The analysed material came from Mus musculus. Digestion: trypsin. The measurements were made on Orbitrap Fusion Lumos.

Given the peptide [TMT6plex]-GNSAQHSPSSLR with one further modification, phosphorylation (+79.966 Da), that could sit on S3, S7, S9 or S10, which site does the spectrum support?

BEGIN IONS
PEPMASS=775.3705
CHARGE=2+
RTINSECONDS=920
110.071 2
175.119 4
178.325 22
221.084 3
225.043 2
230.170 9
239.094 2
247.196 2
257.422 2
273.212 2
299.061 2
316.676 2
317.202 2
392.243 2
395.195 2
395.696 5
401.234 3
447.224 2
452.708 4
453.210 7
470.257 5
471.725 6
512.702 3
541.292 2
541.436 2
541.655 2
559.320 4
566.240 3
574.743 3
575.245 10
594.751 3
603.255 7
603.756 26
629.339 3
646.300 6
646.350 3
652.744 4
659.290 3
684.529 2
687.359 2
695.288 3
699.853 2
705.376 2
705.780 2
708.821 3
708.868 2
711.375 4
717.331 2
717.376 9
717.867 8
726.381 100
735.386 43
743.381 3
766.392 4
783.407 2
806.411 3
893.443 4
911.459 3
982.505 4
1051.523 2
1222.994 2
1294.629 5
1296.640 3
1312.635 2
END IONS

Ion(s) y6+ at 646.350, y8+ at 911.459 and y9+ at 982.505: match for S3, no match for S7. Putting the modification on S3 matches y5+ at 559.320, y6+ at 646.350 and y9+ at 982.505; putting it on S9 does not. Compatible with y5+ at 559.320, y6+ at 646.350 and y9+ at 982.505: S3. Not compatible: S10. The site is S3: [TMT6plex]-GNS[Phospho]AQHSPSSLR.

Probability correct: 0.99
Explained peaks: 175.119: y1+; 559.320: y5+; 646.350: y6+; 783.407: y7+; 911.459: y8+; 982.505: y9+; 401.234: b2+; 766.392: y7-NH3+; 1051.523: y10-H3PO4+; 470.257: b3-H3PO4+; 541.292: b4-H3PO4+; 806.411: b6-H3PO4+; 893.443: b7-H3PO4+; 447.224: b7-H3PO4++; 726.381: p-H3PO4++; 110.071: Imm-H; 230.170: cleaved tag